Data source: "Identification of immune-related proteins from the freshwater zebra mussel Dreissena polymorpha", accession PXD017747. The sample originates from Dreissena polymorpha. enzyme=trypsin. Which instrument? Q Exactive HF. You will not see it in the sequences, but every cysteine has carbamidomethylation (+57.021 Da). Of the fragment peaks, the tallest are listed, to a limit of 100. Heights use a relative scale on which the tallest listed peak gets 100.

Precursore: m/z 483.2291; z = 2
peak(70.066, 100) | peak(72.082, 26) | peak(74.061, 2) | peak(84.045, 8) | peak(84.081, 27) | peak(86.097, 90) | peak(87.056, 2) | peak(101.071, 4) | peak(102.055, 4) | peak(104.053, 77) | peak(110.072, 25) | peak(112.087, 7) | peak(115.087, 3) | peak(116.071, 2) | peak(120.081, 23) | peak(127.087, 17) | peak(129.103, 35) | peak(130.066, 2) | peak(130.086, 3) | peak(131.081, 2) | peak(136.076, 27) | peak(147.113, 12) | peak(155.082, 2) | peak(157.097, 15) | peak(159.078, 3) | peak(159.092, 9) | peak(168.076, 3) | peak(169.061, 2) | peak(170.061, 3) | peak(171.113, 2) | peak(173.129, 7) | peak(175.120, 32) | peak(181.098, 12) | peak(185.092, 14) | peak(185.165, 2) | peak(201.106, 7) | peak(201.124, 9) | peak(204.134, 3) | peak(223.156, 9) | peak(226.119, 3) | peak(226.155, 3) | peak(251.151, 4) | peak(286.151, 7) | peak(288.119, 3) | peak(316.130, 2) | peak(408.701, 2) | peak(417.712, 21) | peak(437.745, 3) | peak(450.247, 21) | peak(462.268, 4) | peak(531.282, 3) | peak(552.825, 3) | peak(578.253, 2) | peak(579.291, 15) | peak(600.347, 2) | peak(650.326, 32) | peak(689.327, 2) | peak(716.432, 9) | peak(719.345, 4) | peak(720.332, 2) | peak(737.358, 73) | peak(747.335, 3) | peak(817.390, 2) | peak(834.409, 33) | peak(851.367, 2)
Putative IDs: {"MPSAEFQR": "high"}
Modified residues: none
Molecular formula: C41H64N12O13S
Monoisotopic mass: 964.4437 Da
Error: -0.0 ppm
Intensity explained: 58%
Cleavages seen: 6 of 7
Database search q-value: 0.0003
Source protein: DNA sliding clamp PCNA (DPMN_027015, A0A9D4LUG0)
Location: 139-146
Organism: Dreissena polymorpha
Order not shown by the fragments: F6-Q7
Marked peaks: 175.120 y1; 450.247 y3; 579.291 y4; 650.326 y5; 737.358 y6; 834.409 y7; 417.712 y7 2+; 316.130 b3; 286.151 y2-NH3; 719.345 y6-H2O; 720.332 y6-NH3; 817.390 y7-NH3; 408.701 y7-H2O 2+; 201.106 a2; 131.081 SA-CO internal; 157.097 PS-CO internal; 159.078 SA internal; 185.092 PS internal; 288.119 SAE internal; 70.066 imm. P; 84.045 imm. E-H2O; 101.071 imm. Q; 102.055 imm. E; 104.053 imm. M; 112.087 imm. R-NH3; 120.081 imm. F